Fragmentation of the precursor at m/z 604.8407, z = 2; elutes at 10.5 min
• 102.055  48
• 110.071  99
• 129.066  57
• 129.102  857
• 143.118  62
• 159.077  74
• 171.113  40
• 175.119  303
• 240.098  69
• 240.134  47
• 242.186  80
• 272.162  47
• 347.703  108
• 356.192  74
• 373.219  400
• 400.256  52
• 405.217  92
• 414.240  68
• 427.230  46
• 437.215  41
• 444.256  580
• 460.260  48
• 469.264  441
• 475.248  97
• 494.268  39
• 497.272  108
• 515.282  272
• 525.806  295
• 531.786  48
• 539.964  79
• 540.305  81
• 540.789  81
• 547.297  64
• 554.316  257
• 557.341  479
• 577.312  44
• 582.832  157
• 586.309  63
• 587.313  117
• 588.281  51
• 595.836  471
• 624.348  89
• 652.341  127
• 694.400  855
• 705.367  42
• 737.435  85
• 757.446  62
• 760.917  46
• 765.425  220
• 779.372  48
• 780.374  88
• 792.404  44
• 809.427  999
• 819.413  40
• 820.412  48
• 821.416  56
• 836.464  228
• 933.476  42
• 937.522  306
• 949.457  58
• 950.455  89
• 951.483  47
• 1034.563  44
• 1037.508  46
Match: TGLKDHLAPTR
Match probability: 0.99
Formula: C52H89N17O16
Error: -0.4 ppm
Intensity explained: 73%
Bonds covered: 9 of 10
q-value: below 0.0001
Source protein: Fe-S metabolism associated SufE (Amuc_1753, B2UML5)
Protein's organism: Akkermansia muciniphila
Neutral mass: 1207.667 Da
Fragment annotation: 809.427 (y7+), 694.400 (y6+), 444.256 (y4+), 557.341 (y5+), 595.836 (prec-H2O++), 469.264 (y8++), 373.219 (y3+), 937.522 (y8+), 175.119 (y1+), 525.806 (y9++), 515.282 (b5+), 554.316 (y10++), 836.464 (b8+), 765.425 (b7+), 652.341 (b6+), 497.272 (b5-H2O+), 347.703 (y6++), 110.071 (Imm-H), 405.217 (y7++), 624.348 (a6+), 737.435 (a7+), 242.186 (int LK), 159.077 (b2+), 356.192 (y3-NH3+), 143.118 (int GL-CO), 400.256 (b4+), 460.260 (y8-H2O++), 272.162 (b3+), 427.230 (y4-NH3+), 1034.563 (b10+), 792.404 (y7-NH3+), 437.215 (int DHLA), 171.113 (int GL)

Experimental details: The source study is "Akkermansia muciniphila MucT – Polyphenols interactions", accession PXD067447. The sample was prepared from Akkermansia muciniphila ATCC BAA-835. Experimental condition: strain: MucT (ATCC BAA-835); material: cells; medium: basal medium; treatment: vehicle control; time: 12 h. Digestion protease: trypsin. The instrument in this experiment was Orbitrap Exploris 480; ions were fragmented by HCD.